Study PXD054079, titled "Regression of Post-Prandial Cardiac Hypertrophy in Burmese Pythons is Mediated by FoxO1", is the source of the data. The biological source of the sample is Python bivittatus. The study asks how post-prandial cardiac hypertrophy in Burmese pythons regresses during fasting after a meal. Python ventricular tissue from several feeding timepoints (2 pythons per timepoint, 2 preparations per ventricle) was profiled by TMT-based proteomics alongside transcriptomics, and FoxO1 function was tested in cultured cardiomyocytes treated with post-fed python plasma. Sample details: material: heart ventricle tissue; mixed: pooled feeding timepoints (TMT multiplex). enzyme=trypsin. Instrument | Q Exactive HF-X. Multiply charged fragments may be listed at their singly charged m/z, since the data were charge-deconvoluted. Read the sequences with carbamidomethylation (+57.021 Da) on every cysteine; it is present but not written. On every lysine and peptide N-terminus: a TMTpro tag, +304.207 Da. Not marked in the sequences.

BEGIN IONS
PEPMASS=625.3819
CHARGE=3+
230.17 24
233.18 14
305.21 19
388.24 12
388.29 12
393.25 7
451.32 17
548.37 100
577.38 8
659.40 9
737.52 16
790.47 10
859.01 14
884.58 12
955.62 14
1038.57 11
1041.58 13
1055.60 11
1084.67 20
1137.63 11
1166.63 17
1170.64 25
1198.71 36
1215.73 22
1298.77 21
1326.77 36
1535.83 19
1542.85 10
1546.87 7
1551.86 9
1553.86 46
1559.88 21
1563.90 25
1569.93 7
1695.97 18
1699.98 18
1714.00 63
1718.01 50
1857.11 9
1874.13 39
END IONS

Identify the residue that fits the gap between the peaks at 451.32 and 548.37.
The difference is 97.05, which corresponds to proline (P), residue mass 97.05.

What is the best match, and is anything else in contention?
KFAENQPK
Certainty: firm, 99%

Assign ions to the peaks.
[(305.21, "tag ion"), (451.32, "y1"), (548.37, "y2"), (659.40, "y3-NH3"), (737.52, "b1"), (790.47, "y4"), (884.58, "b2"), (955.62, "b3"), (1084.67, "b4"), (1137.63, "y7"), (1198.71, "b5"), (1298.77, "a6"), (1326.77, "b6"), (1874.13, "prec")]

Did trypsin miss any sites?
1, C-terminal to K1.

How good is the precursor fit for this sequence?
Computed m/z 625.3820, giving -0.2 ppm error.

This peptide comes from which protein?
Elongation factor 1-gamma isoform X1 (EEF1G, A0A9F2R988), residues 221 to 228.

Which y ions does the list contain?
y1, y2, y4 and y7.